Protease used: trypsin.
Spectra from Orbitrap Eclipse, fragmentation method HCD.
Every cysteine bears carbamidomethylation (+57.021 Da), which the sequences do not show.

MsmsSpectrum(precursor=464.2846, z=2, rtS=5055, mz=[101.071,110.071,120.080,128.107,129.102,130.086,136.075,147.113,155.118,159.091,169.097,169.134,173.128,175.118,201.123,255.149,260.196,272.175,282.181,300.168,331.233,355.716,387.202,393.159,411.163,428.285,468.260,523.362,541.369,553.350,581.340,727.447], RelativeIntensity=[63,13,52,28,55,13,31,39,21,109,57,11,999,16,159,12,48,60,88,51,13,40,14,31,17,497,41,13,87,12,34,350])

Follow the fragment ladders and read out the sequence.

The precursor sits at m/z 464.2846 with charge 2+, so the neutral mass is 926.555 Da.

y series, C-terminal end first, starting from the mass of water plus a proton (19.018):
y1 147.113: +128.095 = K
y2 260.196: +113.083 = L/I
y3 331.233: +71.037 = A
y4 428.285: +97.052 = P
y5 541.369: +113.084 = L/I
y6 727.447: +186.078 = W
From the last y ion up to MH+: 200.11 = a gap (could be L/I + S, or T + V, in either order)

Start at 1.007 (a proton) and follow the b series from the N-terminus:
b2 201.123: +200.116 = a gap (could be L/I + S, or T + V, in either order)
b3 387.202: +186.079 = W

Partial sequence: <200.116>WLPALK. L is written for L/I.

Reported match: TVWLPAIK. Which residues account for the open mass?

The gap of 200.116 is TV, calculated 200.116.
Total: 926.559 Da calculated, 926.555 Da from the precursor.

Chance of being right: 99%
Fragment matches: 129.102 [y1-H2O] | 130.086 [y1-NH3] | 147.113 [y1] | 159.091 [W immonium] | 169.097 [int PA] | 173.128 [a2] | 201.123 [b2] | 260.196 [y2] | 272.175 [int WL-CO] | 282.181 [int LPA] | 300.168 [int WL] | 331.233 [y3] | 355.716 [y6-NH3^2] | 387.202 [b3] | 428.285 [y4] | 468.260 [int WLPA] | 541.369 [y5] | 727.447 [y6]